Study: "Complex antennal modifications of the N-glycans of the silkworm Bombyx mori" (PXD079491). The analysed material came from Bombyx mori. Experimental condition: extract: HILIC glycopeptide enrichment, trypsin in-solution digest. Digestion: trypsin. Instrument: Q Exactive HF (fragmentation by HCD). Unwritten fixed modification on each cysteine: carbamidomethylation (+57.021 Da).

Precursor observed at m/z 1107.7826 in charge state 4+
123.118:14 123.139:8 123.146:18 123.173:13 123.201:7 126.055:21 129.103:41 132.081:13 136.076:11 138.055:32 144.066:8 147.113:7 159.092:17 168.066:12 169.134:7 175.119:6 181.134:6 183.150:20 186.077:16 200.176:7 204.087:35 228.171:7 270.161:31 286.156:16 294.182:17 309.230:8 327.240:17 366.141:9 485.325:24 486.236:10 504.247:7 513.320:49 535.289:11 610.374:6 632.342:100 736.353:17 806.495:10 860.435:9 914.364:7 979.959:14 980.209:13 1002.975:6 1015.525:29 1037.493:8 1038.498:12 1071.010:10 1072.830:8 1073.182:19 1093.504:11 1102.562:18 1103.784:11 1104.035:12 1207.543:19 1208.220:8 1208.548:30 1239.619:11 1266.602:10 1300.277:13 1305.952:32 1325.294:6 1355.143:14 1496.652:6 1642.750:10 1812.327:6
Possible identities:
1) KVVWPPVPETN(+0.98)GYHNPQQQSPVYDNNAQHSPSAQPPYQK (confidence 70%)
2) KVVWPPVPETNGYHN(+0.98)PQQQSPVYDNNAQHSPSAQPPYQK (confidence 10%)
The peaks do not settle the modification site.
Precursor neutral mass: 4427.101 Da
Peak identities for the leading candidate: y(5) (632.342); b(4) (513.320); y(1)-H2O (129.103); y(35)+++ (1305.952); y(32)+++ M+1 (1208.548); y(9) (1015.525); a(4) (485.325); y(10) (1102.562); int PPV (294.182); imm. W (159.092); b(3) (327.240); y(24)++ (1355.143); imm. Y (136.076); y(4) (535.289); y(11) (1239.619); b(7) (806.495); y(19)++ (1071.010); int QPPY (486.236); b(15)++ (860.435); y(32)+++ (1208.220); b(3)-H2O (309.230); a(2) (200.176); y(1) (147.113); b(2) (228.171); b(5) (610.374)